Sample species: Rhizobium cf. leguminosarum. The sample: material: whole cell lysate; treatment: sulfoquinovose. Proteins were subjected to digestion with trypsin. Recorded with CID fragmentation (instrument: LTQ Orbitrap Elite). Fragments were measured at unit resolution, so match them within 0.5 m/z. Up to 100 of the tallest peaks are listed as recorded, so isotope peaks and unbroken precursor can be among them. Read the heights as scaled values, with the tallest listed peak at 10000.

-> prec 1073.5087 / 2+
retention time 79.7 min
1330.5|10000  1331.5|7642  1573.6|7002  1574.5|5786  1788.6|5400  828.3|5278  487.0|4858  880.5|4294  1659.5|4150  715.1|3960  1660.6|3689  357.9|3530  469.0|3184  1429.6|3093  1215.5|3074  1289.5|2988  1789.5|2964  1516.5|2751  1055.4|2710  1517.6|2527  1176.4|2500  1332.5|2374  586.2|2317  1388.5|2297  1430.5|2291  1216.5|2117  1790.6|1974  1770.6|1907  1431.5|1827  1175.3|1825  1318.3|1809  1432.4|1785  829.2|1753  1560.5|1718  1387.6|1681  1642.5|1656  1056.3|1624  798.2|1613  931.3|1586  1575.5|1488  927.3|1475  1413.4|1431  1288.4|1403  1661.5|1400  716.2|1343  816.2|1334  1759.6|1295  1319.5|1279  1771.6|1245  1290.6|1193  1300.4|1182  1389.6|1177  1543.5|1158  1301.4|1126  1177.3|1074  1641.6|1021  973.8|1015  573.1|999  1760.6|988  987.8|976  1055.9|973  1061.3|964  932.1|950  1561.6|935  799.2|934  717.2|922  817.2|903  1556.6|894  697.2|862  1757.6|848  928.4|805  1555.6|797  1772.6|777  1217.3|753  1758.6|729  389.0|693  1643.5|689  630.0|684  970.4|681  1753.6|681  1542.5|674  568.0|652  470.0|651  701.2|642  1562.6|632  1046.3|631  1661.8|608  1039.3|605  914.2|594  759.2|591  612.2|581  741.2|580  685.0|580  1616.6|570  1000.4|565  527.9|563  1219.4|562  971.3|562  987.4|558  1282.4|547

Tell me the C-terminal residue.
Lysine (K)

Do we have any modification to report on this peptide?
Yes, record carbamidomethylation on C10.

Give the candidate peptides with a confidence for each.
LSADWGSVDC[Carbamidomethyl]QVLEVEPNK
Confidence: 0.99

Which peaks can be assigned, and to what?
357.9: y3 | 469.0: y4-18 | 487.0: y4 | 568.0: y5-18 | 573.1: b5 | 586.2: y5 | 612.2: b6-18 | 630.0: b6 | 697.2: y6-18 | 715.1: y6 | 716.2: y6 iso1 | 717.2: b7 | 759.2: y13^2+ | 798.2: b8-18 | 799.2: b8-18 iso1 | 816.2: b8 | 817.2: b8 iso1 | 828.3: y7 | 829.2: y7 iso1 | 880.5: y15^2+ | 914.2: b9-17 | 927.3: y8 | 928.4: y8 iso1 | 931.3: b9 | 932.1: b9 iso1 | 1055.4: y9 | 1215.5: y10 | 1216.5: y10 iso1 | 1219.4: b11 | 1300.4: b12-18 | 1318.3: b12 | 1319.5: b12 iso1 | 1330.5: y11 | 1331.5: y11 iso1 | 1413.4: b13-18 | 1429.6: y12 | 1430.5: y12 iso1 | 1516.5: y13 | 1517.6: y13 iso1 | 1542.5: b14-18 | 1543.5: b14-17 | 1555.6: y14-18 | 1556.6: y14-17 | 1560.5: b14 | 1561.6: b14 iso1 | 1573.6: y14 | 1574.5: y14 iso1 | 1641.6: b15-18 | 1642.5: b15-17 | 1643.5: b15-17 iso1 | 1659.5: b15 | 1660.6: b15 iso1 | 1759.6: y15 | 1760.6: y15 iso1 | 1770.6: b16-18 | 1788.6: b16 | 1789.5: b16 iso1

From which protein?
Polyketide cyclase (A4A59_18215, A0A154IID4, Rhizobium leguminosarum), residues 53 to 71; the same sequence is also encoded elsewhere (other genes: 14).

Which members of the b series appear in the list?
b5, b6, b7, b8, b9, b11, b12, b14, b15 and b16.

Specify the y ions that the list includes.
y3, y4, y5, y6, y7, y8, y9, y10, y11, y12, y13, y14 and y15.

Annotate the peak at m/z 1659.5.
The signal at m/z 1659.5 corresponds to b15, namely the first 15 residues (LSADWGSVDCQVLEV), charge 1+.